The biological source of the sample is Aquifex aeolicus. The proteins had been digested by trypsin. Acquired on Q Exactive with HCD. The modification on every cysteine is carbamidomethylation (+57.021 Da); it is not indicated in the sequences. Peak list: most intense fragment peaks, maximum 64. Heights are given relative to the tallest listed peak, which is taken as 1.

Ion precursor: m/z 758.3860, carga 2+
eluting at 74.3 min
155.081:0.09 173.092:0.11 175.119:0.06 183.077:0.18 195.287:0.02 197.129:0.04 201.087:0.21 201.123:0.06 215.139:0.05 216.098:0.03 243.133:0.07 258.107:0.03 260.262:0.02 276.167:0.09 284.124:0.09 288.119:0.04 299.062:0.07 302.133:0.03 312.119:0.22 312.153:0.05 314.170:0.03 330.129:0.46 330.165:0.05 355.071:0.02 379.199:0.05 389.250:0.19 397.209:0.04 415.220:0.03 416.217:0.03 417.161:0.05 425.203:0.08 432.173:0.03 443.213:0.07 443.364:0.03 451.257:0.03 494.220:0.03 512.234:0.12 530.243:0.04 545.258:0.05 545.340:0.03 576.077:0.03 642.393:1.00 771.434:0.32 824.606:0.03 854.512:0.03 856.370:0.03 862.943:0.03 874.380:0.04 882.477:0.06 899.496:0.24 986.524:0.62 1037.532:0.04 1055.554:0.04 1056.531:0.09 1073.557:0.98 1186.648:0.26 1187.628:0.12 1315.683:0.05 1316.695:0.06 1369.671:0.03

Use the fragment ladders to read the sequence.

Charge 2+ and m/z 758.3860 put the neutral mass of the precursor at 1514.757 Da.

y series read C-terminus first; origin at water plus a proton (19.018):
y1 175.119: +156.101 = R
y2 276.167: +101.048 = T
y3 389.250: +113.083 = L/I
y ion 545.340: +156.090 = possibly R, or G + V (order not shown)
y ion 642.393: +97.053 = P
y ion 771.434: +129.041 = E
y ion 899.496: +128.062 = Q
y ion 986.524: +87.028 = S
y ion 1073.557: +87.033 = S
y ion 1186.648: +113.091 = L/I
y ion 1315.683: +129.035 = E
From the final y ion to the full peptide (MH+): 200.08 = possibly A + E (order not shown)

b ions in order from the N-terminus, measured from a proton (1.007):
b2 201.087: +200.080 = possibly A + E (order not shown)
b3 330.129: +129.042 = E
b4 443.213: +113.084 = L/I
b5 530.243: +87.030 = S
b ion 874.380: +344.137 = a gap, not read here

Putting the steps together: [gap 200.080]ELSSQEP[gap 156.090]LTR. This is not a full sequence. L is written for L/I.

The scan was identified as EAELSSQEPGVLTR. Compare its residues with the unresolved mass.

200.080: EA, 200.080 by calculation
156.090: GV, 156.090 by calculation
Its calculated mass is 1514.758 Da, and the precursor gives 1514.757.

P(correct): 99%
Labelled peaks: internal PG (155.081); a2 (173.092); y1 (175.119); b2-H2O (183.077); internal LT-H2O (197.129); b2 (201.087); internal LS (201.123); internal LT (215.139); internal SQ (216.098); internal EL (243.133); internal QE (258.107); y2 (276.167); internal EPG (284.124); a3 (302.133); b3-H2O (312.119); internal ELS-H2O (312.153); internal AEL (314.170); b3 (330.129); internal ELS (330.165); y3 (389.250); a4 (415.220); b4-H2O (425.203); internal SSQE (432.173); b4 (443.213); b5-H2O (512.234); b5 (530.243); y5 (545.340); y6 (642.393); y7 (771.434); b8-H2O (856.370); b8 (874.380); y8 (899.496); y9 (986.524); y10-H2O (1055.554); y10-NH3 (1056.531); y10 (1073.557); y11 (1186.648); y12 (1315.683); y12 isotope (1316.695)